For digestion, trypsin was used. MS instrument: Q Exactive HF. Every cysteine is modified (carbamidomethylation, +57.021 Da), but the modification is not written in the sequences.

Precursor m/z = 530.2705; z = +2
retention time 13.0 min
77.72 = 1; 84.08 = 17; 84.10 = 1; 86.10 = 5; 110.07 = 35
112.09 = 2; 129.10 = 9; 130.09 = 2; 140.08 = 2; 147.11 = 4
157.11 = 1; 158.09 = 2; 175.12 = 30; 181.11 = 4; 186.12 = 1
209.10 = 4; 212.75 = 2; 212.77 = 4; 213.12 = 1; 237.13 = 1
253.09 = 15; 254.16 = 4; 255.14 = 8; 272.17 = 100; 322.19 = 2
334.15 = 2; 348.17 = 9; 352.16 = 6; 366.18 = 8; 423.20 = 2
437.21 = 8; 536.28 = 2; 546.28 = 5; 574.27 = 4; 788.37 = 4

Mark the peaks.
imm L/I	86.10
imm H	110.07
imm R-NH3	112.09
y1-H2O	157.11
y1-NH3	158.09
y1	175.12
int. AH-CO	181.11
int. AH	209.10
int. HV	237.13
b2	253.09
y2-H2O	254.16
y2-NH3	255.14
y2	272.17
int. LAH	322.19
b3-H2O	348.17
int. HVD	352.16
b3	366.18
int. AHVD	423.20
b4	437.21
a5	546.28
b5	574.27
b7	788.37

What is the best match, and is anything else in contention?
1. HDLAHVDPR (99%)

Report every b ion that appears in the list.
b2, b3, b4, b5 and b7.

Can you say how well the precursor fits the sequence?
The calculated value is m/z 530.2701, and the resulting error is +0.7 ppm.